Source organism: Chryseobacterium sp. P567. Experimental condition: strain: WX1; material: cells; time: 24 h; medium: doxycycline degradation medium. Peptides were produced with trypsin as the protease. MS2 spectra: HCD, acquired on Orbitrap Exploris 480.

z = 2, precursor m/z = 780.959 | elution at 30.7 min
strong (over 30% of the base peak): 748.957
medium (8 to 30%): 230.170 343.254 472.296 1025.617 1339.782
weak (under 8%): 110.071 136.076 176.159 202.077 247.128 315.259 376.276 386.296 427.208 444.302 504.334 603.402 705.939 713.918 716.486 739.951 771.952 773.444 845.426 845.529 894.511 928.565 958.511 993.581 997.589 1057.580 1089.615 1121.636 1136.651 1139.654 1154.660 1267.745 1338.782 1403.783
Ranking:
#1 (tmt)-LEPM(ox)EIVQK(tmt) (99%)
Chemical formula: C64[13C]8H123N13[15N]2O20S | Theoretical neutral mass: 1559.8999 Da | Explained intensity: 82% | Backbone bonds with an ion: 7 of 8 | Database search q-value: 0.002 | Precursor neutral mass: 1559.903 Da | Order not fixed by the main ion series: P3-M4
Labelled peaks: 376.28 y1 +K(tmt) | 504.33 y2 +Q | 603.40 y3 +V | 716.49 y4 +I | 845.53 y5 +E | 1089.62 y7 +PM(ox) | 343.25 b1 +(tmt)-L | 472.30 b2 +E | 845.43 b5 +PM(ox)E | 958.51 b6 +I | 1057.58 b7 +V | 928.57 y6-CH4SO | 1025.62 y7-CH4SO | 1154.66 y8-CH4SO | 894.51 b6-CH4SO | 993.58 b7-CH4SO | 1121.64 b8-CH4SO | 315.26 a1 | 444.30 a2 | 748.96 p-CH4SO++ | 771.95 p-H2O++ | 230.17 tag ion